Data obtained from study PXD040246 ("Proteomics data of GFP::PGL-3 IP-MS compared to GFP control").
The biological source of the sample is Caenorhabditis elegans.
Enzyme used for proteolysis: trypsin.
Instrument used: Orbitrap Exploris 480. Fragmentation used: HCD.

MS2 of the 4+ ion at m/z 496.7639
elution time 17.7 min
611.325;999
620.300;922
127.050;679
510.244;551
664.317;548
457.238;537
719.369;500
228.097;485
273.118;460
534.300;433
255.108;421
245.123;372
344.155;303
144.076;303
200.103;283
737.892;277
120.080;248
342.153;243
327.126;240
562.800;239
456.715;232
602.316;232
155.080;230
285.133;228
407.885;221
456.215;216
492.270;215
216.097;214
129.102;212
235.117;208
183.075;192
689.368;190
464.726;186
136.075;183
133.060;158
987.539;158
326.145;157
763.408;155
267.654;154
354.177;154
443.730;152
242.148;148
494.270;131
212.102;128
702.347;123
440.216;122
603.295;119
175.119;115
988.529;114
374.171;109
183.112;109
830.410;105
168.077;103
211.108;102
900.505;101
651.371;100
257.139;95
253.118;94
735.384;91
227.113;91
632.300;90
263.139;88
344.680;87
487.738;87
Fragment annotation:
y1 +R	175.12
y4 +PYV	534.30
y4^2	267.65
y7 +HTK	900.51
y8 +S	987.54
y8^2	494.27
y9^2 +H	562.80
y10^2 +P	611.33
y10^3	407.89
y12^2 +GV	689.37
y13^2 +P	737.89
y13^3	492.27
b2 +HF	285.13
b3 +G	342.15
b5 +PA	510.24
b7 +PG	664.32
y10-H2O^2	602.32
a2	257.14
internal-SHT	326.15
imm(F)	120.08
imm(Y)	136.08
Proposed peptides:
  HFGPAPGVPHSHTKPYVR, confident, 99%
Elemental formula: C92H134N28O22 | Error: +1.9 ppm | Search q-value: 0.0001 | Protein match: Large ribosomal subunit protein eL18 (rpl-18, O45946) | Protein positions: 151-168 | Precursor neutral mass: 1983.026 Da